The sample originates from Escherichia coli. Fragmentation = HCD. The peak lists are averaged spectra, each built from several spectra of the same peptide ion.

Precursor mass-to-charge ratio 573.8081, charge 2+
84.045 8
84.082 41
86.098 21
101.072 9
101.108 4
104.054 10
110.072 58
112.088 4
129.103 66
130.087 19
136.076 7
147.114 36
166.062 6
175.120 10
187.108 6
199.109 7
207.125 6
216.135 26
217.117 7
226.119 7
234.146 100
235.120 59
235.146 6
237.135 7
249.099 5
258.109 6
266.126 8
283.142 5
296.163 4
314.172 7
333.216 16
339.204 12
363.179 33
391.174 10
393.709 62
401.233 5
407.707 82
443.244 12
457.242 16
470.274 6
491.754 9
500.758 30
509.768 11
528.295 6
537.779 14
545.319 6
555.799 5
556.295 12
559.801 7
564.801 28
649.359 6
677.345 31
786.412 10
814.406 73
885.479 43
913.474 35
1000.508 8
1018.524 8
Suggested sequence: MIRFEHVSK (0.99)
Chemical formula: C51H83N15O13S; Matched intensity: 70%; Bond coverage: 5 of 8; Source protein: Cell division ATP-binding protein FtsE (ftsE, P0A9R7); Protein positions: 1-9; Protein's organism: Escherichia coli; Order not shown by the fragments: M1-R3, F4-E5
Fragment annotation: y1 147.114, y2 234.146, y3 333.216, y4 470.274, b3 401.233, b5 677.345, b6 814.406, b6++ 407.707, b7 913.474, b7++ 457.242, b8 1000.508, b8++ 500.758, y1-H2O 129.103, y1-NH3 130.087, y2-H2O 216.135, y2-NH3 217.117, b8-H2O++ 491.754, a5 649.359, a6 786.412, a7 885.479, precursor-H2O++ 564.801, int VS 187.108, int HV 237.135, Imm-E-H2O 84.045, Imm-K-NH3 84.082, Imm-L/I 86.098, Imm-K 101.108, Imm-M 104.054, Imm-H 110.072, Imm-R-NH3 112.088, y2 isotope 235.146